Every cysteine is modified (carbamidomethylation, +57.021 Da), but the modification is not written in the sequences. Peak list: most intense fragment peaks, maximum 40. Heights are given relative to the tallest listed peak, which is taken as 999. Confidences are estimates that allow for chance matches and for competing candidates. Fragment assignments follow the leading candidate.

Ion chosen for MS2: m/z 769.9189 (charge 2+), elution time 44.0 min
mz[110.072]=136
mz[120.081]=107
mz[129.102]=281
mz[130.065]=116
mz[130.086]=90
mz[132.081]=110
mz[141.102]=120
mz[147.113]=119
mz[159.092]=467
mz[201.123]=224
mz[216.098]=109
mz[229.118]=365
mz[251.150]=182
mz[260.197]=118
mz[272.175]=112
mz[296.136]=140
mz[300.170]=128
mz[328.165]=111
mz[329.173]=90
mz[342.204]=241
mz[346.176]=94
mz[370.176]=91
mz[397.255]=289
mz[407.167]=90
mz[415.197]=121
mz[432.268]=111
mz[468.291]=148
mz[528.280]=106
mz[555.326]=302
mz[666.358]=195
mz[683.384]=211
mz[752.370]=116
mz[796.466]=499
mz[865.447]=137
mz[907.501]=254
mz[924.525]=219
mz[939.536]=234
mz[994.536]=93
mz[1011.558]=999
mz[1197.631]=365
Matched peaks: 1011.558 (y9) | 796.466 (y7) | 159.092 (Imm-W) | 229.118 (b2) | 1197.631 (y10) | 555.326 (y5) | 397.255 (y3) | 129.102 (y1-H2O) | 907.501 (y8-NH3) | 342.204 (b3) | 201.123 (a2) | 924.525 (y8) | 683.384 (y6) | 666.358 (y6-NH3) | 251.150 (internal-HL) | 468.291 (y4) | 296.136 (internal-SAH) | 110.072 (Imm-H) | 300.170 (internal-IW) | 415.197 (internal-DIW) | 147.113 (y1) | 260.197 (y2) | 272.175 (internal-IW-CO) | 216.098 (internal-SQ) | 528.280 (b4) | 994.536 (y9-NH3) | 130.086 (y1-NH3)
Peptide: IDIWSQLQSAHLK
Probability correct: 99%
Mods: none
Monoisotopic mass: 1537.8253 Da
Intensity explained: 81%
Protein match: N-acetyllactosaminide beta-1,3-N-acetylglucosaminyltransferase 2 (B3GNT2, Q9NY97)
Location: 384-396
Precursor neutral mass: 1537.823 Da

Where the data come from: Sample species: Homo sapiens. How were the ions fragmented? By HCD.